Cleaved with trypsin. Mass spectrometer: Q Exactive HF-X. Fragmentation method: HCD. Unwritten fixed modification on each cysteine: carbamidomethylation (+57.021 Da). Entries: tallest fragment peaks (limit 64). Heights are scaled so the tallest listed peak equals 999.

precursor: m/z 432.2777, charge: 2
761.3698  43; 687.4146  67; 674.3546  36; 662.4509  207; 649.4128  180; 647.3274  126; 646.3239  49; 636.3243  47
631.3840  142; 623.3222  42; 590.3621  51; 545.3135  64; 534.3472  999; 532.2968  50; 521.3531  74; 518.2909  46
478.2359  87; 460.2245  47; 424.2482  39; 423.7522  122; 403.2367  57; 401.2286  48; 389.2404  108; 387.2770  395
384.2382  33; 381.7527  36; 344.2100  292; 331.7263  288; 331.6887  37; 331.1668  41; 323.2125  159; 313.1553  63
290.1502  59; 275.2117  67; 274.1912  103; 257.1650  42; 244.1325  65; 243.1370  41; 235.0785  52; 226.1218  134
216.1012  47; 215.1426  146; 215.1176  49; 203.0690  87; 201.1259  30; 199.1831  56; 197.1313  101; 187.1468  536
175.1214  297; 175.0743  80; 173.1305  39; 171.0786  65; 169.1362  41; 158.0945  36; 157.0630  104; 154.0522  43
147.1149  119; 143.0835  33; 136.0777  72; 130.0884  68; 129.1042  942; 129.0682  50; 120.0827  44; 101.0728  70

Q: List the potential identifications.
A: TLQFVKK (98%)

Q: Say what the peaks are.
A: y1-H2O at 129.1042 | a2 at 187.1468 | y5 at 649.4128 | b2 at 215.1426 | y1 at 147.1149 | b2-H2O at 197.1313 | y4 at 521.3531 | imm Q at 101.0728 | y1-NH3 at 130.0884 | y2 at 275.2117 | imm F at 120.0827 | y6²⁺ at 381.7527

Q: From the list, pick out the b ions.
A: b2.

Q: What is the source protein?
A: Glucokinase (RAK27_06255, A0AAW9JSJ6, Carnobacterium maltaromaticum), residues 93 to 99.